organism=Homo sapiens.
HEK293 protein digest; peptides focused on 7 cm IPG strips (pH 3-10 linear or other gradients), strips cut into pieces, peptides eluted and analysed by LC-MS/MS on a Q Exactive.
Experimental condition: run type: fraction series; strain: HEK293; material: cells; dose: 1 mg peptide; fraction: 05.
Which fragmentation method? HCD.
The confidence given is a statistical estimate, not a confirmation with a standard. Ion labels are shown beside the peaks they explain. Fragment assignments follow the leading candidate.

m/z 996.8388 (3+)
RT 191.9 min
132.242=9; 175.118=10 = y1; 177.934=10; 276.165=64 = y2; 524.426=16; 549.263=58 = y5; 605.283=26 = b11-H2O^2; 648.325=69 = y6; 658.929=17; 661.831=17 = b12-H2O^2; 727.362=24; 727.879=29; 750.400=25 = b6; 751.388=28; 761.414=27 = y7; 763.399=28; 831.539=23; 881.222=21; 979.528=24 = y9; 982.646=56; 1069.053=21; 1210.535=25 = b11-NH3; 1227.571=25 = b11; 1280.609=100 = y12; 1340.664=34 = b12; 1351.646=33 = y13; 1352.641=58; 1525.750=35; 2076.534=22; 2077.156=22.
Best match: RFSPYVFN(deam)GGTILAIAGEDFAIVASDTR [very likely, 90%]
Modified residues: deamidation on N8
Monoisotopic mass: 2987.5029 Da
Precursor error: -2.8 ppm
Intensity explained: 56%
Backbone bonds with an ion: 11 of 27
Protein: Proteasome subunit beta type-1 (PSMB1, P20618)
Organism: Homo sapiens
Precursor neutral mass: 2987.495 Da